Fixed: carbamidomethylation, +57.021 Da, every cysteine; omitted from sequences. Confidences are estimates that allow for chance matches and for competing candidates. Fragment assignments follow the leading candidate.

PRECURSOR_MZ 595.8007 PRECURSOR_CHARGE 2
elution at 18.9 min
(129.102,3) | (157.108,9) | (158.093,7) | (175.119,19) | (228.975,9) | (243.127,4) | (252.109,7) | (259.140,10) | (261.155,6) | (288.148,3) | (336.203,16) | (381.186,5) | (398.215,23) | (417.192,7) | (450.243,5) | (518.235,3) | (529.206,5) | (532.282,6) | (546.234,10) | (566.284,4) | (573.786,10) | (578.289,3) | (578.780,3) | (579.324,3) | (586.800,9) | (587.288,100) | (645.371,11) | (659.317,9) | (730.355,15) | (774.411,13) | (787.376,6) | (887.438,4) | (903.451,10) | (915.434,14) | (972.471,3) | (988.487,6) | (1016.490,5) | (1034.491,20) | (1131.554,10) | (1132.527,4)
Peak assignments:
175.119 y1
532.282 y5
645.371 y6
774.411 y7
903.451 y8
1034.491 y9
288.148 b2
417.192 b3
546.234 b4
659.317 b5
730.355 b6
787.376 b7
915.434 b8
1016.490 b9
157.108 y1-H2O
158.093 y1-NH3
259.140 y2-NH3
529.206 b4-NH3
518.235 a4
887.438 a8
988.487 a9
586.800 prec-H2O^2+
587.288 prec-NH3^2+
Call: RMEEIAGQTR, 0.99
Mods: none | Formula: C47H83N17O17S | Explained intensity: 72% | Bonds covered: 9 of 9 | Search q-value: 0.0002 | Stretches of unproven order: none

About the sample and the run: Sample details: organism: Metallosphaera javensis and Candidatus Micrarchaeota ARM-1; material: whole cells; treatment: co-culture with symbiont ARM-1. Digestion of the proteins employed trypsin. Which instrument and fragmentation? Orbitrap Exploris 480 and HCD.